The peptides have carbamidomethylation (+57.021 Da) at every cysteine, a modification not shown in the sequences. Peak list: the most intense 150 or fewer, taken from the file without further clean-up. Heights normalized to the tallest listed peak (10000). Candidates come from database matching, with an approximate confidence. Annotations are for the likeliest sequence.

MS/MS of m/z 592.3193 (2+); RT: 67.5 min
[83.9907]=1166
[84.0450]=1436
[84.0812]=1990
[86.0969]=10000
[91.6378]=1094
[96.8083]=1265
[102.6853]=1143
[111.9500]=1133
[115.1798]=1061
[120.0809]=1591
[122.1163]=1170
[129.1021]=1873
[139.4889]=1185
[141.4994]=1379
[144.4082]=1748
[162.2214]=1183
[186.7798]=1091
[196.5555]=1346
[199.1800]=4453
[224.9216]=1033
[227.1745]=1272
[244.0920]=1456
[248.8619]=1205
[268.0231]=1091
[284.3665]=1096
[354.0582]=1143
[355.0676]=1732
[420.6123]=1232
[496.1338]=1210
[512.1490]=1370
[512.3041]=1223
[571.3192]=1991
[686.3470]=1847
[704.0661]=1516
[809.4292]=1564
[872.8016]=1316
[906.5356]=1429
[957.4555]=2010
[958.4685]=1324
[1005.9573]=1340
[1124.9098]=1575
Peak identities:
* 84.05 = E-H2O immonium
* 86.10 = L/I immonium
* 199.18 = a2
* 227.17 = b2
* 571.32 = y5
* 686.35 = y6
* 809.43 = b8
* 957.46 = y9
Peptide candidates: {"LIGVDDVPEAR": 0.90}
Elemental formula: C51H86N14O18; Monoisotopic mass: 1182.6245 Da; Error: -0.3 ppm; Intensity explained: 36%; Protein: DAB adaptor protein 2 (DAB2, A0A671XHX1); Taxon: Sparus aurata; Neutral mass: 1182.624 Da; Order not fixed by the main ion series: G3-D5, V7-P8, E9-R11

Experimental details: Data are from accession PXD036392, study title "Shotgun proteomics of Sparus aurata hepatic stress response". Derived from Sparus aurata. Sample conditions: material: liver; trial: net handling; time: 45 days. Enzyme: trypsin. The peptides were measured on Q Exactive.